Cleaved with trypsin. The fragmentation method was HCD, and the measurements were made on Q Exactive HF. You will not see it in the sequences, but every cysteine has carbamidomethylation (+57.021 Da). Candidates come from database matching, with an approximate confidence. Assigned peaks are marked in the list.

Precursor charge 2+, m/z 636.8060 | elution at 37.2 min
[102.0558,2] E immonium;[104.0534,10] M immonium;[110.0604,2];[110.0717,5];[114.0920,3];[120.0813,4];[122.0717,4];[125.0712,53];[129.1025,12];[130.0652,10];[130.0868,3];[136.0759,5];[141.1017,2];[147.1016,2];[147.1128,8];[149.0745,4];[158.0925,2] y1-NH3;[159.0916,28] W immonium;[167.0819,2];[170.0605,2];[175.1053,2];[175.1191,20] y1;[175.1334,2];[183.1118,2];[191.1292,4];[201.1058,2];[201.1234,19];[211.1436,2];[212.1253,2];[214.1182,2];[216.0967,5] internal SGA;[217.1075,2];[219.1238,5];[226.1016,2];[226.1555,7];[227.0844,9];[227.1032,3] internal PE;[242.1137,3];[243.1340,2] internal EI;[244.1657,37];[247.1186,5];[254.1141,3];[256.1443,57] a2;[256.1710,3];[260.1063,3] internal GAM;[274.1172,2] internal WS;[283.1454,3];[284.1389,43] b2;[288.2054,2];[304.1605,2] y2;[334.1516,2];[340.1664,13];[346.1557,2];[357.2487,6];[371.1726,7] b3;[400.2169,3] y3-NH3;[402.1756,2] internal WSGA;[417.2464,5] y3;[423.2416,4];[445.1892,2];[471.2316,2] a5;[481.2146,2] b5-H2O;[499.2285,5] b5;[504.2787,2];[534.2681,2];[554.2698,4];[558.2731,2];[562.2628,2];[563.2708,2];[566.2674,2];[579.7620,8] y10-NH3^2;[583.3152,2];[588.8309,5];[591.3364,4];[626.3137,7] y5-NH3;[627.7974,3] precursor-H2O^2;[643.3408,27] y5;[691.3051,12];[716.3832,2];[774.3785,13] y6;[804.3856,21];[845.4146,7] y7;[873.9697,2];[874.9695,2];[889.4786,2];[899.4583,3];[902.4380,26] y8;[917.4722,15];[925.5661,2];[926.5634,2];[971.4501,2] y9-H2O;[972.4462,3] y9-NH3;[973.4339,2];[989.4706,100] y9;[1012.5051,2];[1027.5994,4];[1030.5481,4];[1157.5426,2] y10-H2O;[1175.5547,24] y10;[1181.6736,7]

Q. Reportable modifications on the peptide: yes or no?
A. Modifications to report: none.

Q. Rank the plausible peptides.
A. PWSGAMPEIER
Certainty: very strong

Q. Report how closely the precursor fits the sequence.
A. m/z (calc) = 636.8057; error = +0.5 ppm.

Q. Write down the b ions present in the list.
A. b2, b3 and b5.